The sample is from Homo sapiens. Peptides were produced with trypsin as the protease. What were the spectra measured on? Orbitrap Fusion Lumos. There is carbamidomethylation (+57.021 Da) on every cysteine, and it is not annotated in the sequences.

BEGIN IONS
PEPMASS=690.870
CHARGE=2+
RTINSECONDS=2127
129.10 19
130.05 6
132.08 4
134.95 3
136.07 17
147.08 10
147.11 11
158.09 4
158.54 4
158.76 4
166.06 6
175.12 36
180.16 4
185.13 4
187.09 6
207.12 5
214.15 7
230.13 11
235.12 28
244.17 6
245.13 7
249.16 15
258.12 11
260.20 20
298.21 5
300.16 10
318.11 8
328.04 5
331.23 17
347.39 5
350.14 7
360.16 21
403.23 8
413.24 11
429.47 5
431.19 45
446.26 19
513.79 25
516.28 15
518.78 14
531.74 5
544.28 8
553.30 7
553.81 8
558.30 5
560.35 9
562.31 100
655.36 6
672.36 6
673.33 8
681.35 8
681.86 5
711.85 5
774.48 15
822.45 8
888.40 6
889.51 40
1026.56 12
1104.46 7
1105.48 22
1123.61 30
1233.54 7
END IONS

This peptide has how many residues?
It has 12 residues.

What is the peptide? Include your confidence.
AWPHDTIGSLKR - 99%

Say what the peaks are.
y1 175.12; y5 560.35; y7 774.48; y8 889.51; y9 1026.56; y9 2+ 513.79; y10 1123.61; y10 2+ 562.31; y11 2+ 655.36; b2 258.12; y1-NH3 158.09; y10-H2O 2+ 553.30; a2 230.13; precursor-H2O 2+ 681.86; int. PH-CO 207.12; int. PH 235.12; int. PHD 350.14; y10-H2O 2+ iso1 553.81

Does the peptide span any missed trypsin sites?
Yes: after K11 (1 in all).